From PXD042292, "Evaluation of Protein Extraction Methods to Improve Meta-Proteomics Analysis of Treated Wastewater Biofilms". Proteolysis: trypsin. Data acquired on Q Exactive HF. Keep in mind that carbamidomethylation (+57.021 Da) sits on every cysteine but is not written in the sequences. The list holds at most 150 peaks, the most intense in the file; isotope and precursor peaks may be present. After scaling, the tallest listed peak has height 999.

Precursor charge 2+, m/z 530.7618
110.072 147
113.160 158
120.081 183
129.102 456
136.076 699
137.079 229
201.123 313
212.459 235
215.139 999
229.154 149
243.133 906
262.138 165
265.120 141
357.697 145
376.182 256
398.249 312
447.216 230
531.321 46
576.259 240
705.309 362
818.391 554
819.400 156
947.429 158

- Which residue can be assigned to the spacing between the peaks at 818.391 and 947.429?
  Subtraction gives 129.038, which matches the residue mass of glutamate (E) (129.043).

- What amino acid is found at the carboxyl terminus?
  Lysine, K.

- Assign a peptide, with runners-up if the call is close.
  LELEEANDK
Certainty: 0.99

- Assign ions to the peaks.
  215.139  a2
243.133  b2
818.391  y7
129.102  y1-H2O
705.309  y6
376.182  y3
576.259  y5
447.216  y4
262.138  y2
947.429  y8
819.400  y7 iso1

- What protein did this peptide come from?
  Septation ring formation regulator EzrA (ezrA, P64002, Staphylococcus aureus), residues 275 to 283.